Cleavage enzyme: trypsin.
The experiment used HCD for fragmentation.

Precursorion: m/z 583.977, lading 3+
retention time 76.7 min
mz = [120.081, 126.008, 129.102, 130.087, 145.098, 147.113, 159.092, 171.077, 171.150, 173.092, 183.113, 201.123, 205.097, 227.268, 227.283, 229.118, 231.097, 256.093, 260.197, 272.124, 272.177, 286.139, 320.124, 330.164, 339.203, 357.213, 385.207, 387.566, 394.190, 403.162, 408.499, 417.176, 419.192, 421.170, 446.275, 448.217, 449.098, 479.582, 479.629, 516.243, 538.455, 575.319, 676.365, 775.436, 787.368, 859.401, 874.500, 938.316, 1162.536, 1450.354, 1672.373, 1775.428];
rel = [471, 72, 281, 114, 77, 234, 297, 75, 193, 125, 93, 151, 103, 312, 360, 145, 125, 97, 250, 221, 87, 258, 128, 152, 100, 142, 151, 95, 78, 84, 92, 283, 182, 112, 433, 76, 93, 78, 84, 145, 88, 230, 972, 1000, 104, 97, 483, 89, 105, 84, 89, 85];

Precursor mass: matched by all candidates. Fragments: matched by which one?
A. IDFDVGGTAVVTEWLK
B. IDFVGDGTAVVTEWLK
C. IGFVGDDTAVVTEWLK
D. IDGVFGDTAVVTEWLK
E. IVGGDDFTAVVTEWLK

Choice D (IDGVFGDTAVVTEWLK). The b and y ion matches total 8 for A, 8 for B, 7 for C, 10 for D and 7 for E.

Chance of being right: 0.99
Peak annotations: 775.436 -> y6; 676.365 -> y5; 874.500 -> y7; 120.081 -> imm F; 446.275 -> y3; 159.092 -> imm W; 417.176 -> TEW internal; 129.102 -> y1-H2O; 286.139 -> b3; 260.197 -> y2; 147.113 -> y1; 575.319 -> y4; 272.124 -> DGV internal; 419.192 -> DGVF internal; 330.164 -> VTE internal; 201.123 -> a2; 385.207 -> b4; 516.243 -> VTEW internal; 229.118 -> b2; 357.213 -> a4; 320.124 -> FGD internal; 231.097 -> TE internal; 173.092 -> TA internal; 130.087 -> y1-NH3; 421.170 -> FGDT internal; 787.368 -> b8-H2O; 205.097 -> FG internal; 145.098 -> TA-CO internal